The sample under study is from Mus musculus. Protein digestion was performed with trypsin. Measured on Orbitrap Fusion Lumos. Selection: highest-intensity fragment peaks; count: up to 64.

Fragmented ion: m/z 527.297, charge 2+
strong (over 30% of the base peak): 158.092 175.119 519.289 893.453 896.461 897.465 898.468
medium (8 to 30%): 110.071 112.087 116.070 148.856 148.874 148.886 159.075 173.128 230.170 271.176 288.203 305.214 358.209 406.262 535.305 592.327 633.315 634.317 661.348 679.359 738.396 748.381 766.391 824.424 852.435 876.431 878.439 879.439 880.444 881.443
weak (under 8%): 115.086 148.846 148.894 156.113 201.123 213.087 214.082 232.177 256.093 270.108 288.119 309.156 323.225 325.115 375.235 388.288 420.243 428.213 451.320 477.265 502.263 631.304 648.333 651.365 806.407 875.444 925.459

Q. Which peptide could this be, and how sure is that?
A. [+304.2071]-TEGSSLR
Probability: 99%

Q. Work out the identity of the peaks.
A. imm(R-NH3) = 112.087; y1-NH3 = 158.092; y1 = 175.119; y2-NH3 = 271.176; y2 = 288.203; cleaved tag = 305.214; y3-NH3 = 358.209; y3 = 375.235; b1 = 406.262; y5-NH3 = 502.263; y5 = 519.289; b2 = 535.305; b3 = 592.327; y6-NH3 = 631.304; y6 = 648.333; a4 = 651.365; b4-H2O = 661.348; b4 = 679.359; a5 = 738.396; b5-H2O = 748.381; b5 = 766.391

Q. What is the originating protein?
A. Lysine-specific demethylase 3B (Kdm3b, Q6ZPY7), residues 1289 to 1295.

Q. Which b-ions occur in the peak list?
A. b1, b2, b3, b4 and b5.